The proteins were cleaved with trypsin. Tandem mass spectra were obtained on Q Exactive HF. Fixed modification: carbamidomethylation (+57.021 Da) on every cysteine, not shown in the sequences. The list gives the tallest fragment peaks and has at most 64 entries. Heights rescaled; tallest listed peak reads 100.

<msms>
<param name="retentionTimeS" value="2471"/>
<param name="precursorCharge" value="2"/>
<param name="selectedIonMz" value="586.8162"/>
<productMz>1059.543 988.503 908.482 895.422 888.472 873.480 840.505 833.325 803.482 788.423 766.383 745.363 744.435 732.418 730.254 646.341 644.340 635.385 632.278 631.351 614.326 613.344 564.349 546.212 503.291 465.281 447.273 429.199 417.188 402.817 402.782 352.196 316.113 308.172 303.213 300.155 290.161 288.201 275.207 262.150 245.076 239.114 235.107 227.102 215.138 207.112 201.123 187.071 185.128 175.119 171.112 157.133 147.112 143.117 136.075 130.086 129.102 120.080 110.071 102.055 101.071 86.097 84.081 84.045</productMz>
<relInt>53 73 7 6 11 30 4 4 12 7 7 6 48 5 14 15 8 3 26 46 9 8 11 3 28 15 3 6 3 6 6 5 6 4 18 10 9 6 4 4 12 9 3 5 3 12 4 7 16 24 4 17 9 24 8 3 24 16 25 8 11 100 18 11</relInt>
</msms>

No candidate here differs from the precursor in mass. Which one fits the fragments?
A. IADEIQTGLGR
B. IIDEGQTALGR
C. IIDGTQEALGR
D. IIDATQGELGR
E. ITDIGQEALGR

IADEIQTGLGR, labeled A.

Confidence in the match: confident
What each peak is:
ion	m/z
y1+	175.119
y5+	503.291
y6+	631.351
y7+	744.435
y8+	873.480
y9+	988.503
y10+	1059.543
b2+	185.128
b3+	300.155
b4+	429.199
y6-H2O+	613.344
y6-NH3+	614.326
a2+	157.133
internal GL-CO	143.117
internal GL	171.112
internal AD	187.071
internal DE	245.076
internal ADE	316.113
E-H2O immonium	84.045
L/I immonium	86.097
Q immonium	101.071
E immonium	102.055